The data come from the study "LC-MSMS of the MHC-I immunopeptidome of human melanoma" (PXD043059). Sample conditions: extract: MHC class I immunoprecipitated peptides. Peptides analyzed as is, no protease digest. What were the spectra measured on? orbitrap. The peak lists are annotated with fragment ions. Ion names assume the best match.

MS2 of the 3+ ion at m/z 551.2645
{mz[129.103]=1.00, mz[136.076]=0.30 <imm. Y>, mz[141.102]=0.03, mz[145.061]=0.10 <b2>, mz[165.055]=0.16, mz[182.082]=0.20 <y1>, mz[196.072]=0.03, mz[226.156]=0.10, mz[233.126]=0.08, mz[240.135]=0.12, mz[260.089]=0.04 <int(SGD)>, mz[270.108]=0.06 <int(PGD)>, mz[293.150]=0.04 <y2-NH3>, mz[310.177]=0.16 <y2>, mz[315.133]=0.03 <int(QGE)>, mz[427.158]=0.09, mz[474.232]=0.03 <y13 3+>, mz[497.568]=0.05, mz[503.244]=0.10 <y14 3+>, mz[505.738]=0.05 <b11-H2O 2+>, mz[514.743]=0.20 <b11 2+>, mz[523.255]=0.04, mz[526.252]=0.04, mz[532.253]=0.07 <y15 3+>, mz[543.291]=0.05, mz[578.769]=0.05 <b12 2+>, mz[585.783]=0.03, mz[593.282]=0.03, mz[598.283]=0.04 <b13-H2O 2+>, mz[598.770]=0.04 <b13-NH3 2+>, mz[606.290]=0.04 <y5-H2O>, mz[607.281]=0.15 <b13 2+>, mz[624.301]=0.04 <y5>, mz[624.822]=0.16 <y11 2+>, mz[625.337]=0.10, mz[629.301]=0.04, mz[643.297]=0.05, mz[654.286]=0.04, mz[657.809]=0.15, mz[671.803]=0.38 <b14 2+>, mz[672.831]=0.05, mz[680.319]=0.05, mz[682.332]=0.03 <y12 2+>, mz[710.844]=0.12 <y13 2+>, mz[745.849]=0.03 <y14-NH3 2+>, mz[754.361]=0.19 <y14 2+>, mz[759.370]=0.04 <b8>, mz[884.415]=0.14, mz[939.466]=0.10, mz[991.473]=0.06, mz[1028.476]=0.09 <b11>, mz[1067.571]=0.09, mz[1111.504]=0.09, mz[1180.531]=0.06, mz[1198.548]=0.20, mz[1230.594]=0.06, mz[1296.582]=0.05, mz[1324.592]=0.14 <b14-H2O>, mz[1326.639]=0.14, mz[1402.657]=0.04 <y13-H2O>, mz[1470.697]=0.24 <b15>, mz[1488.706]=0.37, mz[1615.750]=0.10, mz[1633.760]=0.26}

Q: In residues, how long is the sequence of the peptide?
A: A total of 16 residues.

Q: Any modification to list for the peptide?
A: No modification to report.

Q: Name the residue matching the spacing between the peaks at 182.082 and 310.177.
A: The residue matching the gap of 128.095 is lysine (K), residue mass 128.095.

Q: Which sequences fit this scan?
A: GSSGDKRAPGDQGEKY
Estimated probability: 0.99